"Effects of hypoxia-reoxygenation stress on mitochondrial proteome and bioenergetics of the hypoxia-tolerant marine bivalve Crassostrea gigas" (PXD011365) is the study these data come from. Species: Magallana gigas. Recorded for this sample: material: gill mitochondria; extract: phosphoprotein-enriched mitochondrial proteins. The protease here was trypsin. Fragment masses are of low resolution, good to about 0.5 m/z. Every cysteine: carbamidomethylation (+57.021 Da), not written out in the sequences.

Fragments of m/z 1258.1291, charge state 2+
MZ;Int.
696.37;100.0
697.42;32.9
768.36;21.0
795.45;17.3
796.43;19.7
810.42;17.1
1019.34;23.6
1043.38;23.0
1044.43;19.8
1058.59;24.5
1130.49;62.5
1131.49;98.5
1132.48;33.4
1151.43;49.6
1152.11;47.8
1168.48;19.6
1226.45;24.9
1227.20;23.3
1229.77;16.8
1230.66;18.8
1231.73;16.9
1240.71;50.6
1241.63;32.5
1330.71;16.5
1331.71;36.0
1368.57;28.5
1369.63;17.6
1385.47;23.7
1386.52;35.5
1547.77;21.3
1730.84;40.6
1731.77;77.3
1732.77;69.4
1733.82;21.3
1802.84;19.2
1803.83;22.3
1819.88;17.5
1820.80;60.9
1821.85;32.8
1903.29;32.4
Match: LTWGGVGNPSSETVSTM(ox)VPLNGAPK (0.90)
Modifications: oxidation on M17; Monoisotopic mass: 2514.2424 Da; Error: +0.5 ppm; Explained intensity: 39%; Bond coverage: 8 of 24
Ions assigned: y(7) at 696.37, y(11) at 1130.49, y(23)^2+ at 1151.43, y(17) at 1730.84, y(7) iso1 at 697.42, b(14)-NH3 at 1368.57, b(14) at 1385.47, y(10) at 1043.38, b(18)-NH3 iso1 at 1803.83, b(8)-NH3 at 768.36, b(12)-NH3 at 1168.48, b(18)-NH3 at 1802.84, b(14)-NH3 iso1 at 1369.63, b(18) at 1819.88, y(8) at 795.45, y(12) at 1229.77, y(13) at 1330.71